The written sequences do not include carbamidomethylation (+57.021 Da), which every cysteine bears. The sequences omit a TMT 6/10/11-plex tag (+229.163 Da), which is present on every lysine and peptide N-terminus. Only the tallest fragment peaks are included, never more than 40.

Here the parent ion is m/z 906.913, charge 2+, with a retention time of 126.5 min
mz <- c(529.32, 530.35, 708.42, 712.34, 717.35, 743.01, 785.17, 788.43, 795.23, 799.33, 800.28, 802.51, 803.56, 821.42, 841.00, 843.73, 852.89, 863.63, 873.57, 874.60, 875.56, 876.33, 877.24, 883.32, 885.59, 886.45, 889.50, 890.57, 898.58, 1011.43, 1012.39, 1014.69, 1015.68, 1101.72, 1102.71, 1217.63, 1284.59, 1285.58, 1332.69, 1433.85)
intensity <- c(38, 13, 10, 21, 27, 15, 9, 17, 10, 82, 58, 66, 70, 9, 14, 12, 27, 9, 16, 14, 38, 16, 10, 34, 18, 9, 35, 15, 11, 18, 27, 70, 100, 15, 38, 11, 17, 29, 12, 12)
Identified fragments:
y6+ 712.34
y7+ +S 799.33
y9+ +VL 1011.43
y11+ +CI 1284.59
b3+ +EAV 529.32
b5+ +CI 802.51
b7+ +VL 1014.69
b8+ +S 1101.72
a6+ 873.57
b3+ isotope 530.35
Top hit: EAVCIVLSDDTCSD
How sure: 0.60
Next best: n/a
Precursor neutral mass: 1811.811 Da

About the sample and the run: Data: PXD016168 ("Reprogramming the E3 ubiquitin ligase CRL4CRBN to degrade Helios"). The sample derives from Homo sapiens. Conditions of this sample: run type: fraction series; strain: Jurkat; material: cells; health: T-cell acute lymphoblastic leukemia cell line; time: 4 hours; tmt channels: vehicle (DMSO) x3, ALV1 1 µM, ALV2 1 µM; fraction: 22. Proteins were proteolysed with trypsin. Fragment spectra were generated by CID and measured on Orbitrap Fusion Lumos. Fragment tolerance: 0.5 m/z.